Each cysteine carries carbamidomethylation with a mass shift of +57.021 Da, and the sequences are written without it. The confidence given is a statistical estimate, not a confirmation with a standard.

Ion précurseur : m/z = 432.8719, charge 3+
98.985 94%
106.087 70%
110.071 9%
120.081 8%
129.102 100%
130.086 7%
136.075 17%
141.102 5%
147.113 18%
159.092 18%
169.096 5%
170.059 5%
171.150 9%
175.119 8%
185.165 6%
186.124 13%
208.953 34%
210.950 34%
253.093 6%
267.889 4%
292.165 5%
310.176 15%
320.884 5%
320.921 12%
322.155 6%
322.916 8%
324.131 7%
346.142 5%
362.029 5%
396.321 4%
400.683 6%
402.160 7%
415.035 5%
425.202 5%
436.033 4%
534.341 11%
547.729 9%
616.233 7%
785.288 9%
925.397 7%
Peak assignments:
ion	m/z
y1 +K	147.113
y2 +Y	310.176
y3 +D	425.202
y7	925.397
b2 +GK	186.124
y1-H2O	129.102
y1-NH3	130.086
y2-H2O	292.165
y8-NH3++	547.729
b2-NH3	169.096
AHD internal	324.131
imm H	110.071
imm Y	136.075
imm W	159.092
Top hit: GKWYEAHDYK - 99%
Elemental formula: C61H81N15O17
Precursor mass error: +0.3 ppm
Share of listed intensity explained: 38%
Backbone bonds with an ion: 5 of 9
From protein: Spore peptidoglycan hydrolase (BATR1942_18690, A0ABN3ZFU9)
Stretches of unproven order: G1-K2, Y4-H7

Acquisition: Sample organism: Bacillus atrophaeus ATCC 9372. The sample was digested using trypsin. The instrument in this experiment was Q Exactive HF.